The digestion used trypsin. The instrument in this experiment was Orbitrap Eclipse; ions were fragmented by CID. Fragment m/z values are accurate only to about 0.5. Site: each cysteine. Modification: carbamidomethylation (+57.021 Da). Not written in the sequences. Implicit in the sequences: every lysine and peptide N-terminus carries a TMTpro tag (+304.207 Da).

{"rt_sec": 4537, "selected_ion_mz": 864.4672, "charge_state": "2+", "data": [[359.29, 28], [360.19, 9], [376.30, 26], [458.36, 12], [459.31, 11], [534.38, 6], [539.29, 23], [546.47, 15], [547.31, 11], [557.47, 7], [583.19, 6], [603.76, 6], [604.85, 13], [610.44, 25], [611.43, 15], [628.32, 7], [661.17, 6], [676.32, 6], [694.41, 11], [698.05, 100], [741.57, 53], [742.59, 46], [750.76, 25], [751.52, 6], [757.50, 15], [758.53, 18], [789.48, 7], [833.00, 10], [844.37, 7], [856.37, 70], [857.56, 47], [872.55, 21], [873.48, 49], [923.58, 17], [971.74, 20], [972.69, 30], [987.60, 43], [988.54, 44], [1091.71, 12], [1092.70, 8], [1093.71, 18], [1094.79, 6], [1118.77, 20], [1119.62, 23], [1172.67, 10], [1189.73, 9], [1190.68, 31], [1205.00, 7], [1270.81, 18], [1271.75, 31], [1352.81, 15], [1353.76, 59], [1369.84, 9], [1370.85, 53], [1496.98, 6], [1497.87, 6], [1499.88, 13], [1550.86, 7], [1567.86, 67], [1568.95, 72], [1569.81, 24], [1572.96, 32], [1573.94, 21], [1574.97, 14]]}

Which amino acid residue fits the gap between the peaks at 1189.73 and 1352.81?
That is a gap of 163.08, so it matches tyrosine (Y) (residue mass 163.06).

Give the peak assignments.
y3 = 359.29, y4 = 458.36, y5 = 557.47, y6 = 628.32, y7 = 741.57, y9 = 971.74, y10 = 1118.77, y11 = 1189.73, y12 = 1352.81, b1 = 376.30, b2 = 539.29, b3 = 610.44, b4 = 757.50, b5 = 872.55, b6 = 987.60, b9 = 1270.81, b10 = 1369.84, y11-NH3 = 1172.67, y3 M+1 = 360.19

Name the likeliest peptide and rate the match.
{"AYAFDDIAVVPSR": "99%"}

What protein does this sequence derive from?
GuaB3 family IMP dehydrogenase-related protein (DEJ46_15280, A0A5P2AQC6), residues 15 to 27 (not unique: other genes encoding it, 2).

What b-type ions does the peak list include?
b1, b2, b3, b4, b5, b6, b9 and b10.

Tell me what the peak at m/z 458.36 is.
The identity of the m/z 458.36 peak is y4: the last 4 residues (VPSR), charge 1+.